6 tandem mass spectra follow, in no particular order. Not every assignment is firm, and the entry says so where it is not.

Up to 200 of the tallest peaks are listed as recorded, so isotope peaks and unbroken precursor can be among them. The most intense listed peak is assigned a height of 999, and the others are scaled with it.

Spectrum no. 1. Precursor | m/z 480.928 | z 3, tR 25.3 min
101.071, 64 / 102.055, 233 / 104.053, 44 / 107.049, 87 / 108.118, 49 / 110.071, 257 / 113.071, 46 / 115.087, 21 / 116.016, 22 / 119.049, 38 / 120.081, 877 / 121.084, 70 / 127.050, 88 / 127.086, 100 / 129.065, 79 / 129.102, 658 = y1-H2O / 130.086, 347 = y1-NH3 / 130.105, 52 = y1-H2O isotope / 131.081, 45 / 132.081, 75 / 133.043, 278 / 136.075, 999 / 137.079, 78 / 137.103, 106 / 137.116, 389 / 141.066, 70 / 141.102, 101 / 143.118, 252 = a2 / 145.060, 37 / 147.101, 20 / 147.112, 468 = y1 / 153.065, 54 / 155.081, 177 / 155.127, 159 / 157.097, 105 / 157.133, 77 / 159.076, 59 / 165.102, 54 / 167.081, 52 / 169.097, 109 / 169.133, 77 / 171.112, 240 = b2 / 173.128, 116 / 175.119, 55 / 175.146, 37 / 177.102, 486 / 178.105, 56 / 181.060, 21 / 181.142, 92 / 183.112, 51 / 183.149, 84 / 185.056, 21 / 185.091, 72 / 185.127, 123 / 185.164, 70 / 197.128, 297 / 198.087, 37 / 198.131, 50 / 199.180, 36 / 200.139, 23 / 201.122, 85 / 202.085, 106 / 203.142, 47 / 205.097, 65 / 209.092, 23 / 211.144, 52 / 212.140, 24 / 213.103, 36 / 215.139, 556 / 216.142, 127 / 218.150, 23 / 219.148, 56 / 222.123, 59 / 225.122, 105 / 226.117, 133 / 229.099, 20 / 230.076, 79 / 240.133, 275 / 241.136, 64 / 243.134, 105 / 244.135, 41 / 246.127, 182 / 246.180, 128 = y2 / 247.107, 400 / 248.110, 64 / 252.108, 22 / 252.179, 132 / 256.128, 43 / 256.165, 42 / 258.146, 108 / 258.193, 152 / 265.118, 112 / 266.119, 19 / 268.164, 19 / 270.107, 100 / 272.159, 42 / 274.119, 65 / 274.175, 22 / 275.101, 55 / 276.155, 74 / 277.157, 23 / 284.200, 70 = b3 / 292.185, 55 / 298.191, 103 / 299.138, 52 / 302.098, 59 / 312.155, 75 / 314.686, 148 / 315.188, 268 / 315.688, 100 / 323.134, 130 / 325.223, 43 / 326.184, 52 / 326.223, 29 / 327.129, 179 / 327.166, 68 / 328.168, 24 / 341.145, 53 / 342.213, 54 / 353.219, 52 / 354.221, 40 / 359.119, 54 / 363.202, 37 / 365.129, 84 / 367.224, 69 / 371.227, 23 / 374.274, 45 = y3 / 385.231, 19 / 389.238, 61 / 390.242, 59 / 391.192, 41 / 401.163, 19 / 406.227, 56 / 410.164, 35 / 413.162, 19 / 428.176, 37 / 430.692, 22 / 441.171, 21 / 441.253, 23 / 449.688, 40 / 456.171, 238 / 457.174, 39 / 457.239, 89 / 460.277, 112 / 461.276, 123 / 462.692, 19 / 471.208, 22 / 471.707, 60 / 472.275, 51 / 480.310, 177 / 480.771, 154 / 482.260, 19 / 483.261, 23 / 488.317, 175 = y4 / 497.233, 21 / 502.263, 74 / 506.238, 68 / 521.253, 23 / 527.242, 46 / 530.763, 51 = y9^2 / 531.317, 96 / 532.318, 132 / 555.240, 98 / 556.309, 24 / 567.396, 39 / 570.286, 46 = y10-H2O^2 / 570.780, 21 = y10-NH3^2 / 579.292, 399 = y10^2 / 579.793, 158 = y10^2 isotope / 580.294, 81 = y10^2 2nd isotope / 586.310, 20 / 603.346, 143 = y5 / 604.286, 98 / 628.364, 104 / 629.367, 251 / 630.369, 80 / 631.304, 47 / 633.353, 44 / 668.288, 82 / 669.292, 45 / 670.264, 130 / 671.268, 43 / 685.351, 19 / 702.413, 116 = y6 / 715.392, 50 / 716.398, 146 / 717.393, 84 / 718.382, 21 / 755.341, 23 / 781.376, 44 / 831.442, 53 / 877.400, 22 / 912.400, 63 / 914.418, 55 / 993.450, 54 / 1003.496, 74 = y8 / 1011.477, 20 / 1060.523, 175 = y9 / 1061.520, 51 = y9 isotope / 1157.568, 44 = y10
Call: LGLPGDE[+57.0215]VDNKVK
P(correct): 0.40
Other possibilities: LGLPGD[+57.0215]EVDNKVK, probability 0.35
The doubt is over which residue is modified.

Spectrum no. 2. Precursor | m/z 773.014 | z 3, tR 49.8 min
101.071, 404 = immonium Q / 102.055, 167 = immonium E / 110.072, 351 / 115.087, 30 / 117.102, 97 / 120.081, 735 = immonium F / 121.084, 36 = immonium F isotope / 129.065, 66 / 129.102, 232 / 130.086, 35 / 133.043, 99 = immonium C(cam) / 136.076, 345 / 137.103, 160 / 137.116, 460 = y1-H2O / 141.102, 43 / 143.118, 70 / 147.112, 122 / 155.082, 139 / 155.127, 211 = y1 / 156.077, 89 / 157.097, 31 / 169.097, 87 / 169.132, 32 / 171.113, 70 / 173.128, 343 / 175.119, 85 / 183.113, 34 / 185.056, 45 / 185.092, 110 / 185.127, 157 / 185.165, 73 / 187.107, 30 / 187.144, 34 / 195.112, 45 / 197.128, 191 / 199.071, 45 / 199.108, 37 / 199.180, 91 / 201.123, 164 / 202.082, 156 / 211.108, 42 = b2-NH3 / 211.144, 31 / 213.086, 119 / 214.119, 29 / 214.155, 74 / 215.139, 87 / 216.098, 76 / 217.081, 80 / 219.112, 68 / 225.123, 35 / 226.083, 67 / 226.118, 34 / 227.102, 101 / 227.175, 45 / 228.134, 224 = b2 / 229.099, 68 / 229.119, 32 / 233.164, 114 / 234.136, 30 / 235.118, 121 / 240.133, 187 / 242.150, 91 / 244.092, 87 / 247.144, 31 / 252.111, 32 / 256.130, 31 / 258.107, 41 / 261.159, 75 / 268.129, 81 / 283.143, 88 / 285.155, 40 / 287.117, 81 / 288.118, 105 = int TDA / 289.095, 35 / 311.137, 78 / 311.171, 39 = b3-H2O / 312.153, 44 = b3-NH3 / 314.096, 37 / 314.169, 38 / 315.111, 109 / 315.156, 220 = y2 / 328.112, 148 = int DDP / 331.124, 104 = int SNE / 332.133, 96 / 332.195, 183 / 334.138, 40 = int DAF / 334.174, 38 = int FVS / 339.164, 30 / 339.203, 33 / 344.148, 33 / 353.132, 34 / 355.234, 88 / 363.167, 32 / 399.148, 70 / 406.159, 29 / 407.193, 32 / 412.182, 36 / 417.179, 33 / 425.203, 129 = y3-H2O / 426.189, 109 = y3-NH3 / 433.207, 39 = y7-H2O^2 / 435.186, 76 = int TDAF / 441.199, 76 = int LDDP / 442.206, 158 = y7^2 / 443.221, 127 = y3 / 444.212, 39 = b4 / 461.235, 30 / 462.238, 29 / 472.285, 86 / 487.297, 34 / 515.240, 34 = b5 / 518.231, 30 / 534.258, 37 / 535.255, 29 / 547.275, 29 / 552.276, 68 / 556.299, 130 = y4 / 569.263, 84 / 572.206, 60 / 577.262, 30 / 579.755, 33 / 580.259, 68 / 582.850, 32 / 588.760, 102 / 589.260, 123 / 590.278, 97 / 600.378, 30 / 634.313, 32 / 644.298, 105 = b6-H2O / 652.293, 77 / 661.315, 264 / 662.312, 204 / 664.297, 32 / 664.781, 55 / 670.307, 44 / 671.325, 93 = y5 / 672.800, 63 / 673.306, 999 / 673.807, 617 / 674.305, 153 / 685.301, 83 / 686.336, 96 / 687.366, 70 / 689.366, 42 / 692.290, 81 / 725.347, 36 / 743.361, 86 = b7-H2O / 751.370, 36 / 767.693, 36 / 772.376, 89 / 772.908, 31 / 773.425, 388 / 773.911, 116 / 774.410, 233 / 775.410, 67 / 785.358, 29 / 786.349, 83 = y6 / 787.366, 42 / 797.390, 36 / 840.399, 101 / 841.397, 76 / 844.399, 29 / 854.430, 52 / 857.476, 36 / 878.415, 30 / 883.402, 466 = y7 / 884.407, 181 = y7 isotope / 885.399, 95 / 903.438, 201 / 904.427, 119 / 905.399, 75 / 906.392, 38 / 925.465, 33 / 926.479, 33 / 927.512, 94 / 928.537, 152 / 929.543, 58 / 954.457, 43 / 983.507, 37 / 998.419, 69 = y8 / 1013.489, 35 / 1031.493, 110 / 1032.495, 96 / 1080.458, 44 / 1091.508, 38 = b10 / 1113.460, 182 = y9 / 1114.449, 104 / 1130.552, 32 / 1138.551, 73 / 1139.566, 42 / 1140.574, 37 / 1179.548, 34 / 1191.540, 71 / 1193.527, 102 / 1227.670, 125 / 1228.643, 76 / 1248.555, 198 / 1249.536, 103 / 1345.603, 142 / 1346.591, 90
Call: VQTDAFVSNELDDPDDLQC[+57.0215]K[+8.0142]
P(correct): 0.99
Other possibilities: -

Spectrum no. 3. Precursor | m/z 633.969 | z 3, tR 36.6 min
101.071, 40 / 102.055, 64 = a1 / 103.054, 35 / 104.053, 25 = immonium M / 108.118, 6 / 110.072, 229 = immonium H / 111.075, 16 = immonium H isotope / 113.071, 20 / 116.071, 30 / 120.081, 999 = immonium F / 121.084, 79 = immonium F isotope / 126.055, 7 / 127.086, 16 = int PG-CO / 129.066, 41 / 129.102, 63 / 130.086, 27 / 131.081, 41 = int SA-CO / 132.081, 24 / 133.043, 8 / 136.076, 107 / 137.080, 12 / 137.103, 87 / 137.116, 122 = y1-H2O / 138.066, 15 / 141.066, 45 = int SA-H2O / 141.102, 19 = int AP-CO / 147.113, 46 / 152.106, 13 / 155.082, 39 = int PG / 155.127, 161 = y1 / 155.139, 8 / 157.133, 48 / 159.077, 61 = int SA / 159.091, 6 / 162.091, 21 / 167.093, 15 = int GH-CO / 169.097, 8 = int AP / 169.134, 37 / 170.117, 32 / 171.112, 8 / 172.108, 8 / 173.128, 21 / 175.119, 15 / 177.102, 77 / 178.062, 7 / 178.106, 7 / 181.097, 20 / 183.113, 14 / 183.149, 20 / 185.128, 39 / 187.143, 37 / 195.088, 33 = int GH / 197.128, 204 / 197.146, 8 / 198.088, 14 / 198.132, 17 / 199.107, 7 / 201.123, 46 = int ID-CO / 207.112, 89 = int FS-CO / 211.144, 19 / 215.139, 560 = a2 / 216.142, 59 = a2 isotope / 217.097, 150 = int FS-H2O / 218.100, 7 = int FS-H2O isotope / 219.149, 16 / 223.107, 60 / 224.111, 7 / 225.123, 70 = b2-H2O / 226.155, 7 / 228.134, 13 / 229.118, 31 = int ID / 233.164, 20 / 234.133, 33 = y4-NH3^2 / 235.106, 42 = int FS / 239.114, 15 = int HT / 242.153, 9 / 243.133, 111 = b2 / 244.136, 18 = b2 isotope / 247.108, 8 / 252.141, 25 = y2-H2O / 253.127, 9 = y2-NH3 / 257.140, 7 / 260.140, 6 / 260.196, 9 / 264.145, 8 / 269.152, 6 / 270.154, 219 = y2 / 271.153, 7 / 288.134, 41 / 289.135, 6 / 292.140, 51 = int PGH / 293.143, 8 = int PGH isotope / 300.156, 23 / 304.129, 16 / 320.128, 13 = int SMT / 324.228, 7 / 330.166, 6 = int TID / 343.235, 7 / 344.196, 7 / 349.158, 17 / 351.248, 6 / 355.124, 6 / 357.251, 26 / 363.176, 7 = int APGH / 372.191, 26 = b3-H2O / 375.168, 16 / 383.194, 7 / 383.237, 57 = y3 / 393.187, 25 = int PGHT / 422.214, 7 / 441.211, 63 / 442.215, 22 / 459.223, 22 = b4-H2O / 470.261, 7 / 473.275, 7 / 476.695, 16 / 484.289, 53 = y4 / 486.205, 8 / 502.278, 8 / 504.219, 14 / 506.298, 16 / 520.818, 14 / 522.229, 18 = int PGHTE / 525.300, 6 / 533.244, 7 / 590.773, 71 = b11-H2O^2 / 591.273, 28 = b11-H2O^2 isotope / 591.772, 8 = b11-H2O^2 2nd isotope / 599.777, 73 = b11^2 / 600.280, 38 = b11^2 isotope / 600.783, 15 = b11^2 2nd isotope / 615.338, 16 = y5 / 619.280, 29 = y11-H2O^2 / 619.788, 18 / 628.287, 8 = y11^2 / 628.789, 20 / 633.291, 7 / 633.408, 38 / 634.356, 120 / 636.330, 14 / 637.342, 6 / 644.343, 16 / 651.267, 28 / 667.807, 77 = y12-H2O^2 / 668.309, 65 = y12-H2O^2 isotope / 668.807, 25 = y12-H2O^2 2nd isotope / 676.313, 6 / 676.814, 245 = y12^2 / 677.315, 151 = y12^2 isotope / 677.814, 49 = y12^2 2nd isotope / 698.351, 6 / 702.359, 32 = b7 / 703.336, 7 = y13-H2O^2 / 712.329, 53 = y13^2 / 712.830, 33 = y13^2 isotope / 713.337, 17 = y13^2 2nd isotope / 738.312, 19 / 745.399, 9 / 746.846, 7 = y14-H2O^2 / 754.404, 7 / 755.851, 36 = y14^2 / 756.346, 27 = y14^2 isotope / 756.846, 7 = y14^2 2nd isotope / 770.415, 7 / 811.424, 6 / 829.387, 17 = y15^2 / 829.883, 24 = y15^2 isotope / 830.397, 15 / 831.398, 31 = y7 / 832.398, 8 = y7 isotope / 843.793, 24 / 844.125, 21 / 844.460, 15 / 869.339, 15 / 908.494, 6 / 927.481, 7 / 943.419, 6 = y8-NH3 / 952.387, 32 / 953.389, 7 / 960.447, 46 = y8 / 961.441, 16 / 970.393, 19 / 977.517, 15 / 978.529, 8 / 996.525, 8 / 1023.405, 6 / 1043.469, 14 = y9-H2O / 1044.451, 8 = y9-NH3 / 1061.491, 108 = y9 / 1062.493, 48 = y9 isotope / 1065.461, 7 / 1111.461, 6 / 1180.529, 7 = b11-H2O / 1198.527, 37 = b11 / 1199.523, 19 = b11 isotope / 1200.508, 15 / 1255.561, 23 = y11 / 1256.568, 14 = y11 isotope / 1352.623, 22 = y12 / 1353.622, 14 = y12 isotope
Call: ELFSAPGHTEESMTIDK[+8.0142]
P(correct): 0.99
Other possibilities: -

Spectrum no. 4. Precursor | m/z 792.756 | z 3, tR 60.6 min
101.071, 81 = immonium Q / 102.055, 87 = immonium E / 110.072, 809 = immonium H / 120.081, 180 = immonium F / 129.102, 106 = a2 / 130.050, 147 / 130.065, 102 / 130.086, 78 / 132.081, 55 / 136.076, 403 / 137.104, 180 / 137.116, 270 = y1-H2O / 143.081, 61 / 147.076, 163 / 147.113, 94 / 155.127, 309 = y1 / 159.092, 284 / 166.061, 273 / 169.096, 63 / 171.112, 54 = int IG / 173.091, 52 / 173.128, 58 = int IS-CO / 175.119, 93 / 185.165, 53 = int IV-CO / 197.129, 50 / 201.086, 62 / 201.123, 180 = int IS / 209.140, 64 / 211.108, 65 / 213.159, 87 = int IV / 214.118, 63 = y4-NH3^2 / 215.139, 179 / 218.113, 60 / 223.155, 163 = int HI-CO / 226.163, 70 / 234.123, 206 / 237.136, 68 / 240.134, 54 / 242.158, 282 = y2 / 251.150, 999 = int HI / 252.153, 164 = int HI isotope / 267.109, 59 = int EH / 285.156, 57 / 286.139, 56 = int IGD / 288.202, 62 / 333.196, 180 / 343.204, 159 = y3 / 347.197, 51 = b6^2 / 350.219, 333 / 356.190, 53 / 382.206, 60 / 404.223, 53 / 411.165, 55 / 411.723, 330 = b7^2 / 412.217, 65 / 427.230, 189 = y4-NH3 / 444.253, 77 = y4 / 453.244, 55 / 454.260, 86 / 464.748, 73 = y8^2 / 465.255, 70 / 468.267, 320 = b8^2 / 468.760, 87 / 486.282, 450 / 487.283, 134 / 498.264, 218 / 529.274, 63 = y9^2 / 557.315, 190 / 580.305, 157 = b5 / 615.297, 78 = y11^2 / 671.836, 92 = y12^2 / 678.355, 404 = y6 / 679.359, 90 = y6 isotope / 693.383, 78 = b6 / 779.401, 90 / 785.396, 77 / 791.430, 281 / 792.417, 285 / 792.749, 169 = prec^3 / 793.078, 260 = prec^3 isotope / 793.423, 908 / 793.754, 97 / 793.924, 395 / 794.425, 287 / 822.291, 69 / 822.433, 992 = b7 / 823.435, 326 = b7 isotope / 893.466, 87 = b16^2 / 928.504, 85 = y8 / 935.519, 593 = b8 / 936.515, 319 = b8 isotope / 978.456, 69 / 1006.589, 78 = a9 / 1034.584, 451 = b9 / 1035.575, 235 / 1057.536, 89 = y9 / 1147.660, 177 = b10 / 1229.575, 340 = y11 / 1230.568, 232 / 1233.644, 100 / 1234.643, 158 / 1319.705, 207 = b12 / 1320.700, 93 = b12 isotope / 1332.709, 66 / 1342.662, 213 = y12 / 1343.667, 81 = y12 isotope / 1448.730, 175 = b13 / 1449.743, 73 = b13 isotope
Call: VGR[+10.0083]QELEIVIGDEHISFTTSK[+8.0142]
P(correct): 0.99
Other possibilities: -

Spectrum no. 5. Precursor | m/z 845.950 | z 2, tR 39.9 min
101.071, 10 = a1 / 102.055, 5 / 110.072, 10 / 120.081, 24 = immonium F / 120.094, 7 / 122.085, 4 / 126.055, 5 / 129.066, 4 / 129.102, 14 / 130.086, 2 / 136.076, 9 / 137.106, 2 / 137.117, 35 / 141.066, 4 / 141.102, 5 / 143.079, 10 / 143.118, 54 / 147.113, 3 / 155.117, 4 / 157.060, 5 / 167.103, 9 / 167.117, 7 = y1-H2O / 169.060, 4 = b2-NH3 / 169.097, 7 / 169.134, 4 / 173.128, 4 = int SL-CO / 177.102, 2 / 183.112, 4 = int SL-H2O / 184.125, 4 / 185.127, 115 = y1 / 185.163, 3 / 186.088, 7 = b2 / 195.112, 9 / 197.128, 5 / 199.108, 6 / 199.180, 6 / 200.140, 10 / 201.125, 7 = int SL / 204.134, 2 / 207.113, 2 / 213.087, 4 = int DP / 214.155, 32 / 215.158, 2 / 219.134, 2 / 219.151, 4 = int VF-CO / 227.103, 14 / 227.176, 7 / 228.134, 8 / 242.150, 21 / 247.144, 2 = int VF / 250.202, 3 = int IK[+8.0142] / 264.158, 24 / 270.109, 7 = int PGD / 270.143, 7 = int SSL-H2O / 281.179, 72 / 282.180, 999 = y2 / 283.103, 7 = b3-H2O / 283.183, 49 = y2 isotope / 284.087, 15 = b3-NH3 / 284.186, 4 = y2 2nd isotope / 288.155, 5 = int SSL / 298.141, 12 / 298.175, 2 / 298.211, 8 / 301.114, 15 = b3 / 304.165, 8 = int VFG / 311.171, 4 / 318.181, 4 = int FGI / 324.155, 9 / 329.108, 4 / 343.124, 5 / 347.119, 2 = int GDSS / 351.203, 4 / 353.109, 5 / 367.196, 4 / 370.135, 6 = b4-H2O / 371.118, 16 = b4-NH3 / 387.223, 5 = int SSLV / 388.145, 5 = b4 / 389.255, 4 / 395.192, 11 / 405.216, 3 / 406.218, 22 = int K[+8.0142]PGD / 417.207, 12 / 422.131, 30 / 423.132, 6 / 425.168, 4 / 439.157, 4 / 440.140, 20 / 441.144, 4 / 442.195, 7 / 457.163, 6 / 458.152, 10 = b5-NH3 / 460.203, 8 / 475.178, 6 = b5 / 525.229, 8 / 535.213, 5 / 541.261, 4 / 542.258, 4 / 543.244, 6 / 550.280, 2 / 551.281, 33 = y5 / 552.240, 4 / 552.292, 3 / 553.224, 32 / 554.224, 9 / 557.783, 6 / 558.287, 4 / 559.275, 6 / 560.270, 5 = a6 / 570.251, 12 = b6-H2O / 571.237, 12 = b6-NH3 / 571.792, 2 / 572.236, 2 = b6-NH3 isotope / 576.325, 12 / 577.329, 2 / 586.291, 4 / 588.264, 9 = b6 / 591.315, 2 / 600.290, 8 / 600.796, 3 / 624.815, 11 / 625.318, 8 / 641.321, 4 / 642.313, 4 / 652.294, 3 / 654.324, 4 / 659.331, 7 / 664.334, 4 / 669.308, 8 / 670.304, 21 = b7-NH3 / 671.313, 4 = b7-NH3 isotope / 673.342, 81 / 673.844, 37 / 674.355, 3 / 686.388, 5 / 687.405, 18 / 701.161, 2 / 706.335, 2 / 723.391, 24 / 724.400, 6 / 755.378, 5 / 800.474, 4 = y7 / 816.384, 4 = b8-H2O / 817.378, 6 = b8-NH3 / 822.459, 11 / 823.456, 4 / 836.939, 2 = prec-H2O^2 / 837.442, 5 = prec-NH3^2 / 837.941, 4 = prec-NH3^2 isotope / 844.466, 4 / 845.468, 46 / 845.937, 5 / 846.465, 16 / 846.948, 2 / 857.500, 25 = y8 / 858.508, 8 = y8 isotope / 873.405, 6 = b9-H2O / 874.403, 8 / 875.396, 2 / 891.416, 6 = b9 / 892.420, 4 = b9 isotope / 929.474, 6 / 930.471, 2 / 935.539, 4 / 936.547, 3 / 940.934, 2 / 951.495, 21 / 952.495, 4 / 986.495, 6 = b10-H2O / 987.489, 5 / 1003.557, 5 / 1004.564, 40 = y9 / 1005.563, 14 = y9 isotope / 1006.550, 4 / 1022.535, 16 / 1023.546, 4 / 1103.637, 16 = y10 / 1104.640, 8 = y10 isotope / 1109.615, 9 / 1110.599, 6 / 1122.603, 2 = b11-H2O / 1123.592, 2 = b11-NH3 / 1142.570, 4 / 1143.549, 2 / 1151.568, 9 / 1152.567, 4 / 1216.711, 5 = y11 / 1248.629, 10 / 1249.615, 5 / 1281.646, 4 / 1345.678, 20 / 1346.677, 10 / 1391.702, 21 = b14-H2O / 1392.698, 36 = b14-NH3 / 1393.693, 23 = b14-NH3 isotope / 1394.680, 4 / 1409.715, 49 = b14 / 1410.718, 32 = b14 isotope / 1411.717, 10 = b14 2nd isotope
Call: QGDSSLVFGIK[+8.0142]PGDPR[+10.0083]
P(correct): 0.90
Other possibilities: -

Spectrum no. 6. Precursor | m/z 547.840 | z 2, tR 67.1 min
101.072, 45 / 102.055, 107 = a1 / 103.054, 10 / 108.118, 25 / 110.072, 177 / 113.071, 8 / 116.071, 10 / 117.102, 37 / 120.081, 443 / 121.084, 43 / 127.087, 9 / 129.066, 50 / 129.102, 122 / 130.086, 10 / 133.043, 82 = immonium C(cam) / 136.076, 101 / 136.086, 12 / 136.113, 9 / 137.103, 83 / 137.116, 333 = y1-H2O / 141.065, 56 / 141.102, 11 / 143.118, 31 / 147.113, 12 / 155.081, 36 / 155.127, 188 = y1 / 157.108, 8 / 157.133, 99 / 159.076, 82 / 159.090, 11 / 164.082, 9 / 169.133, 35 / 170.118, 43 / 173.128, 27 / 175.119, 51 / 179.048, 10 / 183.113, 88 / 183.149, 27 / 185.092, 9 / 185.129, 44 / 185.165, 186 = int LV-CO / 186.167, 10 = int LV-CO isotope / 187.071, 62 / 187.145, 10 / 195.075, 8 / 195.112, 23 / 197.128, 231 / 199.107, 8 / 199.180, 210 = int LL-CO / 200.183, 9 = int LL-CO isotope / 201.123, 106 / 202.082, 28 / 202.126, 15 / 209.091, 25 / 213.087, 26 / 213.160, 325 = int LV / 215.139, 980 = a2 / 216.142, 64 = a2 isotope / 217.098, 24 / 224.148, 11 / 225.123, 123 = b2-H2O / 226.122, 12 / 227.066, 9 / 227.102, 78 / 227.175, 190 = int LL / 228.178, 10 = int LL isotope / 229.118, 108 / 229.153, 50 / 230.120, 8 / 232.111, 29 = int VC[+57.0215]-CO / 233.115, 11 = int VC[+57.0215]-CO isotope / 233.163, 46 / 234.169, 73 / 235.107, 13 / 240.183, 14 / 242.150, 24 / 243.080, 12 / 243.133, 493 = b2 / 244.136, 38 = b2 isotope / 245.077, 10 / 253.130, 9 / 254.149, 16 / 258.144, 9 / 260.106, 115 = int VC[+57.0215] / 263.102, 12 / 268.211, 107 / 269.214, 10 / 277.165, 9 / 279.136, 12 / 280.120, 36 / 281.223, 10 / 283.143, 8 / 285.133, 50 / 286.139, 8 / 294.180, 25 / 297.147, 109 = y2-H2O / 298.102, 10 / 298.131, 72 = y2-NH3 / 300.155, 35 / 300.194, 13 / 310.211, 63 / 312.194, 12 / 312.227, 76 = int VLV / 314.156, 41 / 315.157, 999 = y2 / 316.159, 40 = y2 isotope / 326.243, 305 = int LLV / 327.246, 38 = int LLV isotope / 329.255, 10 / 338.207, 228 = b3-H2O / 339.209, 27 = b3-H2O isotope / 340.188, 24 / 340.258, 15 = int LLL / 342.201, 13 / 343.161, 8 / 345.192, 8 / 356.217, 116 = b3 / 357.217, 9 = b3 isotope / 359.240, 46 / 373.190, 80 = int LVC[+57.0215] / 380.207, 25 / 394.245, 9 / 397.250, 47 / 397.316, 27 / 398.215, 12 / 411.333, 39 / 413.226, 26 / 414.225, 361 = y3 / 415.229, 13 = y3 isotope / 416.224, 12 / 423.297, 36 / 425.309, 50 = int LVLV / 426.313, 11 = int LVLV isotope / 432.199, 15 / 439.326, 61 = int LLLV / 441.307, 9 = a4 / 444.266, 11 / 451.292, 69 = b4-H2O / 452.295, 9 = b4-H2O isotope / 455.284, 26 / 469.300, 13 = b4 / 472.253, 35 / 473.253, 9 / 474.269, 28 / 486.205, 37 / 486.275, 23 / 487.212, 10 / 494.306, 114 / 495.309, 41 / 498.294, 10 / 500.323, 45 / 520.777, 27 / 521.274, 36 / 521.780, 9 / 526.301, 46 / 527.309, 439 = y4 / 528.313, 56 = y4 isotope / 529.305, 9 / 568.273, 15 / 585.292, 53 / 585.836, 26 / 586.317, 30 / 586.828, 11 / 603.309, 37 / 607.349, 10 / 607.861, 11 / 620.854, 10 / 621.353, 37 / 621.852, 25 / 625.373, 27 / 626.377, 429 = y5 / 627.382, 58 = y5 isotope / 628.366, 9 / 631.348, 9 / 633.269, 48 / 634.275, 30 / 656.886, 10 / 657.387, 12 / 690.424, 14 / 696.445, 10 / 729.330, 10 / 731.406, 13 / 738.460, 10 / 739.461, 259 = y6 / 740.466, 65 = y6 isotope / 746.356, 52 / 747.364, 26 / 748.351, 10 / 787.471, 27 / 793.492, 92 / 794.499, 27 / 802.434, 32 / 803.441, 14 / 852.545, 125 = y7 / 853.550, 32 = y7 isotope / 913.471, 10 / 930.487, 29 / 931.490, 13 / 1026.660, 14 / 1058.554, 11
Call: ELLLVLVC[+57.0215]K[+8.0142]
P(correct): 0.99
Other possibilities: -

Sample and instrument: The specimen is from Homo sapiens. Digestion was done with trypsin. MS instrument: Q Exactive | fragmentation: HCD.